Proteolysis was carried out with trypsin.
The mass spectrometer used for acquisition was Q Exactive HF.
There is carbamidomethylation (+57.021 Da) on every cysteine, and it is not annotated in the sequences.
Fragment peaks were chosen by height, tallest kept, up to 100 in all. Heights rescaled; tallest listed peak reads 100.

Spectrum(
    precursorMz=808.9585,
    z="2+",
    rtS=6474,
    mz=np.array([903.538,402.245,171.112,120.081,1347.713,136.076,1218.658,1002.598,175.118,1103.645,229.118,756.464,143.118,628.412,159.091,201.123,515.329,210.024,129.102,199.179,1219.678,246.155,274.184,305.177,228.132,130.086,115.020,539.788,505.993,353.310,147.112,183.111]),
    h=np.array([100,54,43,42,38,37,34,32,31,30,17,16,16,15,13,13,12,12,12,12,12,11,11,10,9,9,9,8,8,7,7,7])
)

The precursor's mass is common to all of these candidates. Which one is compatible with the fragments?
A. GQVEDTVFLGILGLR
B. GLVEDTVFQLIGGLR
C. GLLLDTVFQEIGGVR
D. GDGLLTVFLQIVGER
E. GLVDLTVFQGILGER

The answer is GLVEDTVFQLIGGLR, option B. Matched b and y ion counts: 2 for A, 10 for B, 3 for C, 1 for D and 3 for E.

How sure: very strong, 99%
Marked peaks: 120.081 is F immonium, 143.118 is a2+, 171.112 is b2+, 175.118 is y1+, 183.111 is int(TV-H2O), 201.123 is int(TV), 228.132 is int(IGG), 229.118 is int(VE), 402.245 is y4+, 515.329 is y5+, 628.412 is y6+, 756.464 is y7+, 903.538 is y8+, 1002.598 is y9+, 1103.645 is y10+, 1347.713 is y12+